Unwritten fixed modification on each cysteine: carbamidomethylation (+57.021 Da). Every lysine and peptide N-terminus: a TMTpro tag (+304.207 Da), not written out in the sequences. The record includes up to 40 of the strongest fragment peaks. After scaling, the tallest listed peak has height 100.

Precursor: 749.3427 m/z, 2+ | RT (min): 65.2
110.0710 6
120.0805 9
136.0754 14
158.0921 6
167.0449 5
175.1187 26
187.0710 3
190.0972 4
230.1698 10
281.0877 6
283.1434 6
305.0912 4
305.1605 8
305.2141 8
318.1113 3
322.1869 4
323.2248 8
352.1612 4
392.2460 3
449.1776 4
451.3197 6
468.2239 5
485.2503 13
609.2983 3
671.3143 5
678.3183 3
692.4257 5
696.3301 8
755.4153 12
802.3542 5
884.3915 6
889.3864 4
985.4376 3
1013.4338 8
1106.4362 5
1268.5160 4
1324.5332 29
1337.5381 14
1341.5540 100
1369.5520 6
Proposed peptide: SGCSMGEYFR
P(correct): 0.99
Other contenders: none in contention
PTMs: only the fixed ones; Theoretical neutral mass: 1496.6713 Da; Error: -0.3 ppm; Matched intensity: 40%; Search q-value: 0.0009; Organism: Mus musculus
Fragment matches:
110.0710 6 n/a
120.0805 9 imm F
136.0754 14 imm Y
158.0921 6 y_1-NH3
167.0449 5 n/a
175.1187 26 y_1
187.0710 3 n/a
190.0972 4 n/a
230.1698 10 n/a
281.0877 6 n/a
283.1434 6 n/a
305.0912 4 internal-GCS
305.1605 8 y_2-NH3
305.2141 8 whole tag
318.1113 3 internal-MGE
322.1869 4 y_2
323.2248 8 n/a
352.1612 4 n/a
392.2460 3 b_1
449.1776 4 n/a
451.3197 6 n/a
468.2239 5 y_3-NH3
485.2503 13 y_3
609.2983 3 b_3
671.3143 5 y_5
678.3183 3 b_4-H2O
692.4257 5 n/a
696.3301 8 b_4
755.4153 12 n/a
802.3542 5 y_6
884.3915 6 b_6
889.3864 4 y_7
985.4376 3 a_7
1013.4338 8 b_7
1106.4362 5 y_9
1268.5160 4 n/a
1324.5332 29 n/a
1337.5381 14 n/a
1341.5540 100 n/a
1369.5520 6 n/a

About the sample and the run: The biological material was derived from Mus musculus. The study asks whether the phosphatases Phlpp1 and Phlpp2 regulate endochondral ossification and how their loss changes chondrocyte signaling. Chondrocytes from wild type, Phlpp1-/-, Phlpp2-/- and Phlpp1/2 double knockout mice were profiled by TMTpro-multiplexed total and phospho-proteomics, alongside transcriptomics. Conditions of this sample: material: chondrocytes; extract: total protein (unenriched); fraction: 01. Protein cleavage by trypsin. Instrument: Orbitrap Fusion Lumos.